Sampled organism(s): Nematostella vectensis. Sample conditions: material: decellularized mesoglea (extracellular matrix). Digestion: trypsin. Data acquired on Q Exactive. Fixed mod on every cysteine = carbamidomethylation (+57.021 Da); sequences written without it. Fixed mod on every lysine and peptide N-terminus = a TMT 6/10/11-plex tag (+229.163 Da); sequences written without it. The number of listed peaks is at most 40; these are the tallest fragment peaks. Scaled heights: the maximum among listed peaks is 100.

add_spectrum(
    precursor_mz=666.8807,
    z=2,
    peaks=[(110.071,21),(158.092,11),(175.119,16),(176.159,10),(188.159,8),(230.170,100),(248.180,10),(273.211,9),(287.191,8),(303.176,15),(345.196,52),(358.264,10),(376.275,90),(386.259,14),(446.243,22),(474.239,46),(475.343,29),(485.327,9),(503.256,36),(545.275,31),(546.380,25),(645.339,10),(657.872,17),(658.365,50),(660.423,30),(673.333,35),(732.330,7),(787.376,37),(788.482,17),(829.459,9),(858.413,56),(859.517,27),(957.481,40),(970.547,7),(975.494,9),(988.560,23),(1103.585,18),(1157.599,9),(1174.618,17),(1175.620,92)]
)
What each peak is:
  376.28 y1 +K
  475.34 y2 +V
  546.38 y3 +A
  660.42 y4 +N
  788.48 y5 +Q
  859.52 y6 +A
  988.56 y7 +E
  345.20 b1 +D
  474.24 b2 +E
  545.28 b3 +A
  673.33 b4 +Q
  787.38 b5 +N
  858.41 b6 +A
  957.48 b7 +V
  358.26 y1-18
  970.55 y7-18
  446.24 a2
  645.34 a4
  657.87 parent-18^2
  658.37 parent-17^2
  230.17 intact tag
ID: DEAQNAVK (99%)
Modified residues: only the fixed ones; Formula: C51[13C]8H99N13[15N]2O19; Monoisotopic mass: 1331.7451 Da; Mass error: +1.3 ppm; Bonds covered: 7 of 7; Source protein: RRM domain-containing protein (NEMVEDRAFT_v1g209974, A7SC28); Residues: 204-211; Observed mass: 1331.747 Da; Order not fixed by the main ion series: none